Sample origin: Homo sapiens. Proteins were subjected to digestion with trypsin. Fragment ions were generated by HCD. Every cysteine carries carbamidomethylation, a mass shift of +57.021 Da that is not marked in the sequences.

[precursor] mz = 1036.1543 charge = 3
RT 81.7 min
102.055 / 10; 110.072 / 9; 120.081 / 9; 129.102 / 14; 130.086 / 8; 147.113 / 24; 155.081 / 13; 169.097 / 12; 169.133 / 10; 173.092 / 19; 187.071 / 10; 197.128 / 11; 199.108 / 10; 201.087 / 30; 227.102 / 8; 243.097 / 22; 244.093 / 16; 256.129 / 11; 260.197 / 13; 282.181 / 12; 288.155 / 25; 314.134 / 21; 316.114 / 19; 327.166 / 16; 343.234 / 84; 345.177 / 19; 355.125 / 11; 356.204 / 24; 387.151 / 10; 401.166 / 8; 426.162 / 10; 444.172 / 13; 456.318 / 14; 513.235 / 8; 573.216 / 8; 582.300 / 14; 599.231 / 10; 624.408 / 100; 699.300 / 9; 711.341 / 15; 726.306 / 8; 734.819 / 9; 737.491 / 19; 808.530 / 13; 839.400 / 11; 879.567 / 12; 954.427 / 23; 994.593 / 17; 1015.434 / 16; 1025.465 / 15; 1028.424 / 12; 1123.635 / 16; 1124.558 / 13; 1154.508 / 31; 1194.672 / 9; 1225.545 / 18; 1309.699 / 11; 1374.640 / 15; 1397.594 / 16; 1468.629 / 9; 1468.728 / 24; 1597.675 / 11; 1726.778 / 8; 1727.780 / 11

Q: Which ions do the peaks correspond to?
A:
m/z 147.113: y1 +K
m/z 343.234: y3 +PV
m/z 456.318: y4 +L
m/z 624.408: y6 +PA
m/z 737.491: y7 +L
m/z 808.530: y8 +A
m/z 879.567: y9 +A
m/z 994.593: y10 +D
m/z 1123.635: y11 +E
m/z 1194.672: y12 +A
m/z 1309.699: y13 +D
m/z 356.204: b4
m/z 582.300: b6 +PE
m/z 711.341: b7 +E
m/z 839.400: b8 +Q
m/z 954.427: b9 +D
m/z 1025.465: b10 +A
m/z 513.235: b10++
m/z 1154.508: b11 +E
m/z 1225.545: b12 +A
m/z 1397.594: b14 +GD
m/z 699.300: b14++
m/z 1468.629: b15 +A
m/z 734.819: b15++
m/z 1597.675: b16 +E
m/z 129.102: y1-H2O
m/z 130.086: y1-NH3
m/z 726.306: b15-NH3++
m/z 169.097: AP internal
m/z 169.133: PV-CO internal
m/z 173.092: AE-CO internal
m/z 187.071: DA internal
m/z 197.128: PV internal
m/z 199.108: PE-CO internal
m/z 201.087: AE internal
m/z 227.102: PE internal
m/z 244.093: QD internal
m/z 282.181: ALP internal
m/z 316.114: DAE internal
m/z 387.151: EEQ internal
m/z 401.166: AEAE internal
m/z 444.172: EQDA internal
m/z 599.231: PEEQD internal
m/z 102.055: imm. E

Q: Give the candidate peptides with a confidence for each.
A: ARGAPEEQDAEAGDAEAEDAEDAALPALPVK
Confidence: almost certain
Alternatives: none